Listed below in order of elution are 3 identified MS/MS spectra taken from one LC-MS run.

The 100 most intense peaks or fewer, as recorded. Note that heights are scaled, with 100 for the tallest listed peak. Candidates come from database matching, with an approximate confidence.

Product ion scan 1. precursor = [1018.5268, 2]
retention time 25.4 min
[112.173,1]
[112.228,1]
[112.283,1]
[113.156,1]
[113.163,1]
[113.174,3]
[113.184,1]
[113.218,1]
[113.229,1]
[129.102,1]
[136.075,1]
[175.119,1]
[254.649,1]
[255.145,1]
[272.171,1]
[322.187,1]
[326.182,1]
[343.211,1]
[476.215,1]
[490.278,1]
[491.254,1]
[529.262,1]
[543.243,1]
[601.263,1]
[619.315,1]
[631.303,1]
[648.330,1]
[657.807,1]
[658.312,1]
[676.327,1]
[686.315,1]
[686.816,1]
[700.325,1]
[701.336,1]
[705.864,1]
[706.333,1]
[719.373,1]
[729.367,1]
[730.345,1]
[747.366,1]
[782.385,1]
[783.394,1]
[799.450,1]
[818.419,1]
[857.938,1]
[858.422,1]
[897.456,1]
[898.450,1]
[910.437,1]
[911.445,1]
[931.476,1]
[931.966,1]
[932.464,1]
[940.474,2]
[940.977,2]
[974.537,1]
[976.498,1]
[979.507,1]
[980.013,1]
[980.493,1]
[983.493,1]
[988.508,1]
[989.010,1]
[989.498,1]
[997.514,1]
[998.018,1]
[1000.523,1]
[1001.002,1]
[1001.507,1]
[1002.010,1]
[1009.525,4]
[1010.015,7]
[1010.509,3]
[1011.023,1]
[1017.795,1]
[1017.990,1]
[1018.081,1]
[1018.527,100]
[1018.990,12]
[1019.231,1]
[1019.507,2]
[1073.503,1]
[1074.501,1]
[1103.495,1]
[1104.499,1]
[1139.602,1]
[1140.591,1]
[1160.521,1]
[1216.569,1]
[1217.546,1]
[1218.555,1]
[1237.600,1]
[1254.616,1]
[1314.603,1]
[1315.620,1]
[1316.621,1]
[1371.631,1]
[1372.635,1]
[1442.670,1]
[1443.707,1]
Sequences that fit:
- NGLNINRDQQYRIEFR	0.90
Precursor error: +2.1 ppm | Share of listed intensity explained: 73% | Source protein: Uncharacterized protein (Amuc_0964, B2UQR1) | Position in protein: 108-123 | Neutral mass: 2035.039 Da | Residues the ladder does not order: N1-N6, Q9-E14
Fragment matches: prec++ 1018.527; prec-NH3++ 1010.015; prec-H2O++ 1009.525; prec-NH3++ iso1 1010.509; b8 897.456; y8 1139.602; b15++ 931.476; y2 322.187; imm Y 136.075; y9-NH3++ 619.315; y1 175.119; b14++ 857.938; y10++ 705.864; y9-NH3 1237.600; y9 1254.616

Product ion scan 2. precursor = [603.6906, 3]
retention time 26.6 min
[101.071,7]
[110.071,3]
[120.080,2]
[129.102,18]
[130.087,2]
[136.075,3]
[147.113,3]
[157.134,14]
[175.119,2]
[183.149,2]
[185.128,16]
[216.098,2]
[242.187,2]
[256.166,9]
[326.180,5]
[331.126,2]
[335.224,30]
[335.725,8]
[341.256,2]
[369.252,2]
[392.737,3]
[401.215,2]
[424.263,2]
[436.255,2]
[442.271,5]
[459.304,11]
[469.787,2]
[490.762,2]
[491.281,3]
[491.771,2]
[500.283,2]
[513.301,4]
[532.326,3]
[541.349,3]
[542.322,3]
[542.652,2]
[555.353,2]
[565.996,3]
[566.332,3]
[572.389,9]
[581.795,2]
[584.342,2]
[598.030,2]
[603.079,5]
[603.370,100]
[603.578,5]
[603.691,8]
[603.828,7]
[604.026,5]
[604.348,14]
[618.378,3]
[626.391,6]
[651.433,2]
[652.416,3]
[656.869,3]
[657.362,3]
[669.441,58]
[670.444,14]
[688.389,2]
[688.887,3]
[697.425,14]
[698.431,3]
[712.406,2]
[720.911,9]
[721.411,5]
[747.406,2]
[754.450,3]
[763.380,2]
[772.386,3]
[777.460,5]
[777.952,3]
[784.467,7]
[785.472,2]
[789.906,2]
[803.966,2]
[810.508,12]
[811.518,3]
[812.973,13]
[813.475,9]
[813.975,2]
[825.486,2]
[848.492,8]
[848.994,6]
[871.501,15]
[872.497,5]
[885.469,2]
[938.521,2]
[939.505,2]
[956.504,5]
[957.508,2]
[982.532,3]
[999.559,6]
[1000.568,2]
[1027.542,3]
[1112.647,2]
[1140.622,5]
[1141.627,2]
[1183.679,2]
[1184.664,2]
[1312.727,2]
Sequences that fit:
- LAALKEAIQSDPLGRVK	0.99
Precursor error: -1.1 ppm | Share of listed intensity explained: 65% | Source protein: Aminoglycoside phosphotransferase domain-containing protein (Amuc_0030, B2UL88) | Position in protein: 166-182 | Neutral mass: 1808.050 Da | Residues the ladder does not order: G14-V16
Fragment matches: y6 669.441; y6++ 335.224; y1-H2O 129.102; b2 185.128; y8 871.501; a2 157.134; y6 iso1 670.444; b7 697.425; y15++ 812.973; b8 810.508; y4 459.304; y15++ iso1 813.475; y13++ 720.911; b3 256.166; y5 572.389; prec+++ 603.691; y16++ 848.492; y6++ iso1 335.725; y7 784.467; imm Q 101.071; y16++ iso1 848.994; y9 999.559; b6 626.391; prec+++ iso1 604.026; y8 iso1 872.497; y14++ 777.460; y13++ iso1 721.411; b11 1140.622; b10++ 513.301; b7 iso1 698.431; b8 iso1 811.518; y1 147.113; y16+++ 565.996; y15+++ 542.322; y16+++ iso1 566.332; y12++ 656.869; y9-NH3 982.532; y9-H2O++ 491.281; y7++ 392.737; y6-NH3 652.416; y9 iso1 1000.568; b4 369.252; b11 iso1 1141.627; y9++ 500.283; y15+++ iso1 542.652; int. QSD 331.126; y10 1112.647; y15++ iso2 813.975; y11 1183.679; y9-NH3++ 491.771; y7 iso1 785.472; y12 1312.727; y13-NH3++ 712.406; int. QS 216.098; y1-NH3 130.087; a4 341.256; y8++ 436.255; b9++ 469.787; int. LK 242.187; y15-H2O++ 803.966

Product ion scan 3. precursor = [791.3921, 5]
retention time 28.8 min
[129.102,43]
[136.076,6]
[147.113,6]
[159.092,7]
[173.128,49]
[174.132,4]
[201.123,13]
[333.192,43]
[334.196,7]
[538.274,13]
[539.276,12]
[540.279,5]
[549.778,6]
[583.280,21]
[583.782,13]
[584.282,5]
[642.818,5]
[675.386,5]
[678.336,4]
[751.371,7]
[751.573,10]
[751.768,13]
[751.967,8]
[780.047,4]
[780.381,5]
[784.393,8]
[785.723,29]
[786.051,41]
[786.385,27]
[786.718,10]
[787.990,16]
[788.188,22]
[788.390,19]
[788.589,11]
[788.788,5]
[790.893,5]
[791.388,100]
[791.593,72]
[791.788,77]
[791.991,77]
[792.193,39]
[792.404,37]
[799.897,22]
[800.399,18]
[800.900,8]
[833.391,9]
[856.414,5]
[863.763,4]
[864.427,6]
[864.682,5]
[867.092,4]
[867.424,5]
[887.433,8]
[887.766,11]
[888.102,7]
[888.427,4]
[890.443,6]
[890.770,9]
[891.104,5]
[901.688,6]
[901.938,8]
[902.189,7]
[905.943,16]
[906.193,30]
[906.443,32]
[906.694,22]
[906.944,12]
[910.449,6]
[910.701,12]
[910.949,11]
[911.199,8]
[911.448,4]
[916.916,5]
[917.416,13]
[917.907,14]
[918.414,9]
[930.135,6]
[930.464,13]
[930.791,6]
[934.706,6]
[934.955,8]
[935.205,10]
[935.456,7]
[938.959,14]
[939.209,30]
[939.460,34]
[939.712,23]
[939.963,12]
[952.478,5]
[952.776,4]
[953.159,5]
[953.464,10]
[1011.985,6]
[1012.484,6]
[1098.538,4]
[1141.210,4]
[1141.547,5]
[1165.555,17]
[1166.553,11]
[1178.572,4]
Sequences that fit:
- SLNGQWKFHWAKDPQSRPADFYKPDYDVKDWK	0.99
Precursor error: +3.0 ppm | Share of listed intensity explained: 63% | Source protein: beta-galactosidase (Amuc_0824, B2UQC2) | Position in protein: 79-110 | Neutral mass: 3951.924 Da | Residues the ladder does not order: S1-L2, N3-H9, K12-D13, P14-Y22, P24-D25, Y26-D27, V28-D30
Fragment matches: prec^5 791.388; prec^5 iso3 791.991; prec^5 iso2 791.788; prec^5 iso1 791.593; a2 173.128; y1-H2O 129.102; y2 333.192; y19+++ iso1 786.051; y19+++ 785.723; y19+++ iso2 786.385; prec-NH3^5 iso1 788.188; b13++ 799.897; y9++ 583.280; prec-NH3^5 iso2 788.390; b13++ iso1 800.399; y9 1165.555; prec-NH3^5 787.990; b2 201.123; y30^5 iso2 751.768; b23+++ iso1 930.464; y9++ iso1 583.782; prec-NH3^5 iso3 788.589; y9 iso1 1166.553; b22+++ iso1 887.766; y19+++ iso3 786.718; y7 953.464; y30^5 iso1 751.573; y22+++ iso1 890.770; b13++ iso2 800.900; y15-H2O++ 934.955; y30^5 iso3 751.967; b22+++ 887.433; y2 iso1 334.196; y30^5 751.371; b22+++ iso2 888.102; y15-H2O++ iso1 935.456; imm W 159.092; imm Y 136.076; y22+++ 890.443; y1 147.113; b23+++ 930.135; b23+++ iso2 930.791; b9++ 549.778; y23+++ 952.478; b10++ 642.818; y22+++ iso2 891.104; y9++ iso2 584.282; y5 675.386; b11++ 678.336; b9 1098.538; a2 iso1 174.132

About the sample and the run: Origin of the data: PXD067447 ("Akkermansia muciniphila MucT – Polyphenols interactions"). The sample material stems from Akkermansia muciniphila ATCC BAA-835. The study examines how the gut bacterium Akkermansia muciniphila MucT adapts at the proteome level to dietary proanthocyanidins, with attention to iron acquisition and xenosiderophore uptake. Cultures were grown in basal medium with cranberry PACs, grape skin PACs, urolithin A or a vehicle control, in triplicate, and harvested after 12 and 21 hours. Experimental condition: strain: MucT (ATCC BAA-835); material: cells; medium: basal medium; treatment: vehicle control; time: 21 h. Proteins were cut into peptides with trypsin. Instrument: Orbitrap Exploris 480, HCD.